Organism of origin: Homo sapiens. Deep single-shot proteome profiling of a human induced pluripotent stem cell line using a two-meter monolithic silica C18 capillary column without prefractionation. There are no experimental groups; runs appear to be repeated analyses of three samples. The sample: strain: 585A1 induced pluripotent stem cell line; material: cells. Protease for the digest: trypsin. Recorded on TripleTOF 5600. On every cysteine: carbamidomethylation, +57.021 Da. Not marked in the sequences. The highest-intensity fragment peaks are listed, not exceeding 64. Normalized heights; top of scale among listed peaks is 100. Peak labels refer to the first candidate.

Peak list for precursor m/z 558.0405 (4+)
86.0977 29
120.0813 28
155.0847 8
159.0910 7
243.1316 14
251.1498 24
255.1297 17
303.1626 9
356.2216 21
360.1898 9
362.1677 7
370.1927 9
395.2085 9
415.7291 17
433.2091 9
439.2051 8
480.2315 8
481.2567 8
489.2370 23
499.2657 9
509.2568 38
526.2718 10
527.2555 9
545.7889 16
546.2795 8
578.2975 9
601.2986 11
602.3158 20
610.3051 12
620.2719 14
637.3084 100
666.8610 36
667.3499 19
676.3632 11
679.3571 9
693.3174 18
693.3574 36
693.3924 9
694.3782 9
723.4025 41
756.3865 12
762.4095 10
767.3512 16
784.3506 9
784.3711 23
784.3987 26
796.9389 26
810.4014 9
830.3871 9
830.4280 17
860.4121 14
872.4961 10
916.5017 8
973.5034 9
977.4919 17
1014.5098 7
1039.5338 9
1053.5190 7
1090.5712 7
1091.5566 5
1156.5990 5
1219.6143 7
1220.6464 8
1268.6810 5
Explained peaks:
  637.3084 b6
  723.4025 y13^2
  509.2568 b5
  666.8610 y12^2
  693.3574 y7
  86.0977 Imm-L/I
  120.0813 Imm-F
  796.9389 y14^2
  251.1498 b2
  489.2370 y9^2
  784.3711 b7
  356.2216 internal ILE
  255.1297 b5^2
  830.4280 y8
  977.4919 y9
  767.3512 b7-NH3
  545.7889 y10^2
  620.2719 b6-NH3
  756.3865 a7
  610.3051 y11^2
  601.2986 y11-H2O^2
  395.2085 b4
  480.2315 y9-H2O^2
  481.2567 a5
  1219.6143 y11
  1090.5712 y10
Suggested sequence: HLSGNQFILELFHGPTGSFK
ID confidence: near certain
Modified residues: none
Explained intensity: 60%
Cleavages seen: 11 of 19
Protein match: Threonine synthase-like 1 (THNSL1, Q8IYQ7)
Position in protein: 332-351
Taxon: Homo sapiens
Stretches of unproven order: H1-L2, S3-G4, G14-K20